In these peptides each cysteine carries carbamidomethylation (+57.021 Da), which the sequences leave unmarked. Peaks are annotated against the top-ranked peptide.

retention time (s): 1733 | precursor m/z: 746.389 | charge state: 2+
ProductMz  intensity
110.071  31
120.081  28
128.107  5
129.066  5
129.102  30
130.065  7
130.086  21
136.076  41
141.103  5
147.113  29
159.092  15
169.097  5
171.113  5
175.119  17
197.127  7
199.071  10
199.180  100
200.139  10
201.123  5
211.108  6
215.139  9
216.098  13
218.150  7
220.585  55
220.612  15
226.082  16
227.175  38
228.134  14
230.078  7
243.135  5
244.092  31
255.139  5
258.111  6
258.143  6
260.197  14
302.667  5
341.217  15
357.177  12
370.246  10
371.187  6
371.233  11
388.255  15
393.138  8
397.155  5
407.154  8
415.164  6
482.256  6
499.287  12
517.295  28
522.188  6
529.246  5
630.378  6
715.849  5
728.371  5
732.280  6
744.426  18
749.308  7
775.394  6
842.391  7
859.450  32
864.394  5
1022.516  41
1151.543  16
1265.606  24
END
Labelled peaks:
* 147.113 = y1 +K
* 260.197 = y2 +L
* 388.255 = y3 +Q
* 517.295 = y4 +E
* 630.378 = y5 +I
* 744.426 = y6 +N
* 859.450 = y7 +D
* 1022.516 = y8 +Y
* 1151.543 = y9 +E
* 1265.606 = y10 +N
* 227.175 = b2 +LL
* 341.217 = b3 +N
* 129.102 = y1-18
* 130.086 = y1-17
* 370.246 = y3-18
* 371.233 = y3-17
* 499.287 = y4-18
* 199.180 = a2
* 200.139 = int(LN-28)
* 215.139 = int(IE-28)
* 216.098 = int(NE-28)
* 226.082 = int(NE-18)
* 228.134 = int(LN)
* 230.078 = int(DN)
* 243.135 = int(IE)
* 244.092 = int(NE)
* 357.177 = int(LNE)
* 393.138 = int(YDN)
* 407.154 = int(NEY)
* 136.076 = Imm-Y
Peptide: LLNEYDNIEQLK
Probability correct: 0.99
Calculated mass: 1490.7617 Da
Share of listed intensity explained: 66%
Bonds covered: 10 of 11
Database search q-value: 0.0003
Observed mass: 1490.763 Da
Stretches of unproven order: none

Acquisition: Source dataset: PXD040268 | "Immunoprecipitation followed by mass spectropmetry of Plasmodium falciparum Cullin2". Derived from Plasmodium falciparum 3D7. Recorded for this sample: material: asexual blood-stage parasites (saponin-isolated); genotype: PfCullin-2-cDDHA knock-in (HA-tagged); treatment: bait PfCullin-2-HA; extract: anti-HA immunoprecipitate. Digested with trypsin. Instrument: Q Exactive HF; fragmentation: HCD.